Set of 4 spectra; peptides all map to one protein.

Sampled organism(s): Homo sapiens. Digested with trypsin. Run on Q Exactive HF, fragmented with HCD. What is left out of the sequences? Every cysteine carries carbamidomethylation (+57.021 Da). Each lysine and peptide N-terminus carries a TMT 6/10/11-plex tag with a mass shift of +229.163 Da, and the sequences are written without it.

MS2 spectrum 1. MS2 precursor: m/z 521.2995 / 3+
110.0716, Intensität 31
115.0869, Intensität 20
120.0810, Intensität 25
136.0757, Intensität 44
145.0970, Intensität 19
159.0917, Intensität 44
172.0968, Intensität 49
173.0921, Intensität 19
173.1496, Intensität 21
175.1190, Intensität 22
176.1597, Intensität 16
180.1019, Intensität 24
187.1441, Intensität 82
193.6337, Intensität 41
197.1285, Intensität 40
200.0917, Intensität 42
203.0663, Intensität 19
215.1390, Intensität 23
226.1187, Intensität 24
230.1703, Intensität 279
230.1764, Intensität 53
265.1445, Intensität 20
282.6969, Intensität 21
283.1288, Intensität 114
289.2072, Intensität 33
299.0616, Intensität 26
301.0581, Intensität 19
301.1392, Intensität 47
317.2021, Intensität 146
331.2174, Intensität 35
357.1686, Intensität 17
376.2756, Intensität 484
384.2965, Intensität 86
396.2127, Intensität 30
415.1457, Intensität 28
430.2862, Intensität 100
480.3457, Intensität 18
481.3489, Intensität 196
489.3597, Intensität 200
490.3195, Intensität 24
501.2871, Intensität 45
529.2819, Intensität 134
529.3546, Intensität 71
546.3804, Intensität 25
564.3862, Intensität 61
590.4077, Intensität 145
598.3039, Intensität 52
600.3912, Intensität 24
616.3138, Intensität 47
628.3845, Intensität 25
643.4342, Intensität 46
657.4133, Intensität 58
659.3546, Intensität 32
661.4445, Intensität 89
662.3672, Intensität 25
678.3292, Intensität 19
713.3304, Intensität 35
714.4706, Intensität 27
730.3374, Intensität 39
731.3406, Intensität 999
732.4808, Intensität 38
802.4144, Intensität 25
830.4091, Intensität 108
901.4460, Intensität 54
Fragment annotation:
ion	m/z
int AT-CO	145.0970
int AT	173.0921
int TL-CO	187.1441
int TL-H2O	197.1285
int DS	203.0663
int TL	215.1390
intact tag	230.1703
a1	289.2072
b1	317.2021
y1	376.2756
int PDSD	415.1457
y2	489.3597
a3	501.2871
b3	529.2819
y3	590.4077
b4-H2O	598.3039
b4	616.3138
y4-H2O	643.4342
y4	661.4445
b5-H2O	713.3304
y5-H2O	714.4706
b5	731.3406
y5	732.4808
a6	802.4144
b6	830.4091
b7	901.4460
Proposed peptide: SPDSDVAATLK
Probability correct: 99%
Other contenders: none

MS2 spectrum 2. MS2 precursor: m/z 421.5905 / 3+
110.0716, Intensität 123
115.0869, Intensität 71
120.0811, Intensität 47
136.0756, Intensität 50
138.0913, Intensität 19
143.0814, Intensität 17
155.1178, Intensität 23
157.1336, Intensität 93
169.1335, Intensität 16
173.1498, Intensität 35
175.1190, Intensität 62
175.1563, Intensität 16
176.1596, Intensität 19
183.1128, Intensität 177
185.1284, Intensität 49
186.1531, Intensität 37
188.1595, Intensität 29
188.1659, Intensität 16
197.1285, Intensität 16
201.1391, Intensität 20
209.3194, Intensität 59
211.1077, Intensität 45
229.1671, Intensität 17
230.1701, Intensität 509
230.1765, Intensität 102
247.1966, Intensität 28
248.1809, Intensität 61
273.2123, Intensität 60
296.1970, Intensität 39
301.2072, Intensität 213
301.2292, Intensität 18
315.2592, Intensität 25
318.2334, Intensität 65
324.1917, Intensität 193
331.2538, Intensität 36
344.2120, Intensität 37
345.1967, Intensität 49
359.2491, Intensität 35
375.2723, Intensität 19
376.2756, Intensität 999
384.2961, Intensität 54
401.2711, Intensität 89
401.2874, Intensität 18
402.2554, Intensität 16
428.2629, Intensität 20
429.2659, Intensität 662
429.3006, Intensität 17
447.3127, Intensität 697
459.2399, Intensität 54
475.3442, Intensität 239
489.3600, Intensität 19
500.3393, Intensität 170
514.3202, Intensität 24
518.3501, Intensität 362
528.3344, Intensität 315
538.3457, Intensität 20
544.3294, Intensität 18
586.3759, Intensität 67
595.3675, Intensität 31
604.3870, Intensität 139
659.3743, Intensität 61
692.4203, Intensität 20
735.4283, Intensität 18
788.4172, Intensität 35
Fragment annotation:
ion	m/z
intact tag	230.1701
a1	273.2123
b1	301.2072
y1-NH3	359.2491
y1	376.2756
a2	401.2711
b2	429.2659
y2	475.3442
a3	500.3393
b3	528.3344
y3-H2O	586.3759
y3	604.3870
b4	659.3743
y4	735.4283
b5	788.4172
Proposed peptide: AQVMEVK
Probability correct: 99%
Other contenders: none

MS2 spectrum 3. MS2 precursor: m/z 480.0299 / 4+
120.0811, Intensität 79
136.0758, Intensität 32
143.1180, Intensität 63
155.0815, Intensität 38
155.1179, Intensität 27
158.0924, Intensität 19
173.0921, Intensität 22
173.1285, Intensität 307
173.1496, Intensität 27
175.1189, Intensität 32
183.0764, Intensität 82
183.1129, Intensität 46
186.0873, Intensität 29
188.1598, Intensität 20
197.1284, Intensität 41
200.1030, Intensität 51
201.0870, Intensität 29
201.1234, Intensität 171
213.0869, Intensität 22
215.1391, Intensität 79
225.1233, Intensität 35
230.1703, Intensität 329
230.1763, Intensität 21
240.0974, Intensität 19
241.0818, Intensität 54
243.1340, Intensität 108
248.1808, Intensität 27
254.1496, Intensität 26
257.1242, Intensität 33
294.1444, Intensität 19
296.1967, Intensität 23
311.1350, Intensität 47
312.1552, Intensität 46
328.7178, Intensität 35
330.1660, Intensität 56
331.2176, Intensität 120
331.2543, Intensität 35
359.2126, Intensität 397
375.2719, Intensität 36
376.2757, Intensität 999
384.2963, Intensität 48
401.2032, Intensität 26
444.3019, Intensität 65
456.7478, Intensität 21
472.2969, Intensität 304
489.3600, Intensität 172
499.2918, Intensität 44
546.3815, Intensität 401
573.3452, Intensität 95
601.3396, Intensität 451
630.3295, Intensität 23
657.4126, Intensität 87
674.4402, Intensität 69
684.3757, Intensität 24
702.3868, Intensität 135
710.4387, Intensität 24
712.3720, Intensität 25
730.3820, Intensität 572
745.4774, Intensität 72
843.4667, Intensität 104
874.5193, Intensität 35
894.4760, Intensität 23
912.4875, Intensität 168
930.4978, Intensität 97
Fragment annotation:
ion	m/z
int QG-CO	158.0924
int EA-CO	173.0921
int LS-CO	173.1285
int EA-H2O	183.0764
int LS-H2O	183.1129
int QG	186.0873
int AQ	200.1030
int EA	201.0870
int LS	201.1234
int LE-CO	215.1391
int LE-H2O	225.1233
intact tag	230.1703
int LE	243.1340
int AQG	257.1242
int ELS-H2O	312.1552
int ELS	330.1660
a1	331.2176
b1	359.2126
y1	376.2757
int SLEA	401.2032
a2	444.3019
b2	472.2969
y2	489.3600
y3	546.3815
a3	573.3452
b3	601.3396
y4-NH3	657.4126
y4	674.4402
a4	702.3868
b4-H2O	712.3720
b4	730.3820
y5	745.4774
b5	843.4667
y6	874.5193
b6-H2O	912.4875
b6	930.4978
Proposed peptide: ELEELSLEAQGIK
Probability correct: 99%
Other contenders: none

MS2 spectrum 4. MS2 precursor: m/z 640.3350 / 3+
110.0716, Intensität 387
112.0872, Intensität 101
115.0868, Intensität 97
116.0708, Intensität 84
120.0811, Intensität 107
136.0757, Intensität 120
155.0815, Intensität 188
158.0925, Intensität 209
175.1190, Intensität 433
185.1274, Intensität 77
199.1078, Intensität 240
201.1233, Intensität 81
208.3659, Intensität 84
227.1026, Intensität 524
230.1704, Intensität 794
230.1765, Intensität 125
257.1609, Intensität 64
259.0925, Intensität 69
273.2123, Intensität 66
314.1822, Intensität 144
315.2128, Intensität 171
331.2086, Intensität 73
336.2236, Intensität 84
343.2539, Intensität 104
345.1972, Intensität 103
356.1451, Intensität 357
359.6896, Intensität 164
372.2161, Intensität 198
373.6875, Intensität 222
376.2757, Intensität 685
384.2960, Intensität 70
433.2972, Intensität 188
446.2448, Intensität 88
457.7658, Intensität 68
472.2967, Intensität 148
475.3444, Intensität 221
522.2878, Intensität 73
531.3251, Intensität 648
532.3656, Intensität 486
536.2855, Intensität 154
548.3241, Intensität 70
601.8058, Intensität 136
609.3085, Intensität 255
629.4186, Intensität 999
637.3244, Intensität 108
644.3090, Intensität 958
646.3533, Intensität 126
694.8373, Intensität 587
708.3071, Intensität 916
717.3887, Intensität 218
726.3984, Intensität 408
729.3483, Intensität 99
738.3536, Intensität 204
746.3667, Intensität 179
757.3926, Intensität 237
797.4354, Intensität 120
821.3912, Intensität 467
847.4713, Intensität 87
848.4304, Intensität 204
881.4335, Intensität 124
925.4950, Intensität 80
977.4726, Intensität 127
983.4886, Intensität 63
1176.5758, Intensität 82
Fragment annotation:
ion	m/z
imm R-NH3	112.0872
y1-NH3	158.0925
y1	175.1190
intact tag	230.1704
y2-NH3	257.1609
y3-NH3	314.1822
y3	331.2086
b1	343.2539
b4^2	372.2161
b2	472.2967
y5	531.3251
b7^2	536.2855
b8^2	601.8058
b9^2	637.3244
y6	646.3533
b10^2	694.8373
y7	717.3887
b4-NH3	726.3984
b11-H2O^2	729.3483
b11^2	738.3536
b5-NH3	797.4354
y8	848.4304
b6-NH3	925.4950
y9	977.4726
y11	1176.5758
Proposed peptide: IERDAQEMADSLGVR
Probability correct: 99%
Other contenders: none

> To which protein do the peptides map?
Eukaryotic translation initiation factor 5B (EIF5B, O60841).

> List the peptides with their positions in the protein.
ELEELSLEAQGIK (61-73), SPDSDVAATLK (767-777), AQVMEVK (858-864), IERDAQEMADSLGVR (1041-1055).

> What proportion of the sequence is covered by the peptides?
46/1220 residues (4%).